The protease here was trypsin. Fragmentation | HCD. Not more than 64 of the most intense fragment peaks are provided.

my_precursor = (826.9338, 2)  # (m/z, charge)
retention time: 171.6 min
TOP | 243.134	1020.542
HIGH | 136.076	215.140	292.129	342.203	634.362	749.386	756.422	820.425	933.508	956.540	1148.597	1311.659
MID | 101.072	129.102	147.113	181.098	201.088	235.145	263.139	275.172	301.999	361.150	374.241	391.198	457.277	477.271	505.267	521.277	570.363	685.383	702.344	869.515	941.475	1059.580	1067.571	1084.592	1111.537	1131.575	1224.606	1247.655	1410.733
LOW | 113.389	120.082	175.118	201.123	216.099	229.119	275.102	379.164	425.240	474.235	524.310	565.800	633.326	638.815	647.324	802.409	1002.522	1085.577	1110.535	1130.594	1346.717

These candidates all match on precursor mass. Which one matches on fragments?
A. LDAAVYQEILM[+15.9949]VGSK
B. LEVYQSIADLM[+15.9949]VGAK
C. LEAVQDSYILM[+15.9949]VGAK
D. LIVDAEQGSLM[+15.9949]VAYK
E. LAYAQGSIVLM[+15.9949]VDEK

B
The b and y ion matches total 4 for A, 16 for B, 7 for C, 1 for D and 1 for E.

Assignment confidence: 99%
Fragment ions: [(147.113, "y1"), (275.172, "y3"), (374.241, "y4"), (521.277, "y5"), (634.362, "y6"), (749.386, "y7"), (820.425, "y8"), (933.508, "y9"), (1020.542, "y10"), (1148.597, "y11"), (1311.659, "y12"), (1410.733, "y13"), (243.134, "b2"), (342.203, "b3"), (505.267, "b4"), (633.326, "b5"), (129.102, "y1-H2O"), (201.123, "y2-NH3"), (457.277, "y5-CH4SO"), (570.363, "y6-CH4SO"), (756.422, "y8-CH4SO"), (802.409, "y8-H2O"), (869.515, "y9-CH4SO"), (956.540, "y10-CH4SO"), (1002.522, "y10-H2O"), (1130.594, "y11-H2O"), (1131.575, "y11-NH3"), (565.800, "y11-H2O 2+"), (647.324, "y12-H2O 2+"), (702.344, "b6-H2O"), (215.140, "a2"), (477.271, "a4"), (216.099, "internal QS"), (229.119, "internal EV"), (235.145, "internal VY-CO"), (263.139, "internal VY"), (292.129, "internal YQ"), (361.150, "internal YQS-H2O"), (379.164, "internal YQS"), (391.198, "internal VYQ"), (101.072, "Imm-Q"), (136.076, "Imm-Y")]